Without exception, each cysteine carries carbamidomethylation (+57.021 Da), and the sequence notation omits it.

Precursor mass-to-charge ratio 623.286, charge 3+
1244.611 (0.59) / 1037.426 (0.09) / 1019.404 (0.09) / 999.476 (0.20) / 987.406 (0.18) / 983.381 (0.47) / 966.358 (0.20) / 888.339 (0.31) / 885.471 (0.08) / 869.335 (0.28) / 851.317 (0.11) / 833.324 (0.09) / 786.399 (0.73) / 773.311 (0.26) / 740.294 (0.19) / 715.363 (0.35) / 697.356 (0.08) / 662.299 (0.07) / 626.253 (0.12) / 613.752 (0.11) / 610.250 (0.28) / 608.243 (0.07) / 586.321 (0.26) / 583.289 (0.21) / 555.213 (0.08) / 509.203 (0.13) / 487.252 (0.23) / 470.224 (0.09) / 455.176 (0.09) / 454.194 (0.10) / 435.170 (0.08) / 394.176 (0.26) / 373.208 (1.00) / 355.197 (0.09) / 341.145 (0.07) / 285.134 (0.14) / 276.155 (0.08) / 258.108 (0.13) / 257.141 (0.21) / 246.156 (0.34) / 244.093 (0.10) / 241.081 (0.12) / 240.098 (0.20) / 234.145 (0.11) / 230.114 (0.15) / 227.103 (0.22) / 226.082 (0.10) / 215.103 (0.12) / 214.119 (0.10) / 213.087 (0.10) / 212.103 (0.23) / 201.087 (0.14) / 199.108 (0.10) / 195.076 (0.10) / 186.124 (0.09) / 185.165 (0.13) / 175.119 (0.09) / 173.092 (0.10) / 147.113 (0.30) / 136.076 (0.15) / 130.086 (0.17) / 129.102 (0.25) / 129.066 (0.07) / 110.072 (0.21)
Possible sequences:
- GSGDHTANENVAEVNPEK, 99%
Molecular formula: C75H118N24O32
Calculated mass: 1866.8344 Da
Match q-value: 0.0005
Order not shown by the fragments: G1-T6
Assignments: imm. H at 110.072; y1-H2O at 129.102; y1-NH3 at 130.086; y1 at 147.113; internal TA at 173.092; internal NV-CO at 186.124; internal PE-CO at 199.108; internal AE at 201.087; internal NP at 212.103; internal NV at 214.119; internal NE-H2O at 226.082; internal PE at 227.103; internal NE at 244.093; y2 at 276.155; internal NPE at 341.145; y3-H2O at 355.197; y3 at 373.208; b9^2+ at 435.170; y4-NH3 at 470.224; y4 at 487.252; b6 at 555.213; y5 at 586.321; b7-H2O at 608.243; b7 at 626.253; y6-H2O at 697.356; y6 at 715.363; b8 at 740.294; y7 at 786.399; b9-H2O at 851.317; b9 at 869.335; y8 at 885.471; b10-NH3 at 966.358; b10 at 983.381

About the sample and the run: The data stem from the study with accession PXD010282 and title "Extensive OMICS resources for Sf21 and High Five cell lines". The study's record names Spodoptera frugiperda and Trichoplusia ni. Sample details: strain: Sf21; material: cells; extract: tryptic peptides, high pH reversed-phase prefractionated; method: MaxQuant Andromeda peak list, HCD FTMS. Proteolytic enzyme: trypsin. Fragment m/z values are singly charged equivalents where a charge could be assigned, and as recorded otherwise.